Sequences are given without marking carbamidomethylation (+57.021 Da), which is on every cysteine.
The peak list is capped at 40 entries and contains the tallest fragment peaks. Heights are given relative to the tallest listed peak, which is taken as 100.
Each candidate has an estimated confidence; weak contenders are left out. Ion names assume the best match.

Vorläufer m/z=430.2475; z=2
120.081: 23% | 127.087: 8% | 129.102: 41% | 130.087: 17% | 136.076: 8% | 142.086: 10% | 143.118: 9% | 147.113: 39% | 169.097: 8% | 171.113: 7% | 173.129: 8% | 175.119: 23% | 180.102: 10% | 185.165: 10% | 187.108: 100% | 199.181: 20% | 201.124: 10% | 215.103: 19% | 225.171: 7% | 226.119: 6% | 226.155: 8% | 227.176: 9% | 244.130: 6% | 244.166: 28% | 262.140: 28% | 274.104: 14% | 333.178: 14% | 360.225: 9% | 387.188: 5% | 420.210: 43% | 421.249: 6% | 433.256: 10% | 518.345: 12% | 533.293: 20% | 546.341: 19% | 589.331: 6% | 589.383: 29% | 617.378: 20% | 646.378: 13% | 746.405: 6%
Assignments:
129.102: y1-H2O+
130.087: y1-NH3+
143.118: a2+
147.113: y1+
171.113: b2+
360.225: y3+
387.188: b4+
746.405: y7+
Possible identities:
1. IGDTINVK (strong)
Elemental formula: C37H66N10O13 | Calculated monoisotopic mass: 858.4811 Da | Mass error: -0.7 ppm | Matched intensity: 19% | From protein: Efflux ABC transporter, permease protein (HMPREF0397_0849, D5RCB4) | Stretches of unproven order: D3-T4, N6-V7
Another precursor seems to contribute: DVIISADK, charge 2, m/z 430.74; its peaks: b2+ 215.103, y2+ 262.140, y3+ 333.178, y4+ 420.210, y5+ 533.293, y6+ 646.378

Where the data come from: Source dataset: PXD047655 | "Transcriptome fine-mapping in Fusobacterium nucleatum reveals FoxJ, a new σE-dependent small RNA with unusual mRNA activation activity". The sample analysed here came from Fusobacterium nucleatum subsp. nucleatum ATCC 23726. Conditions of this sample: strain: ATCC 23726; material: cells; genome: NZ_CP028109.1. Proteins were digested with trypsin. Instrument used: Orbitrap Fusion. Fragmentation used: HCD.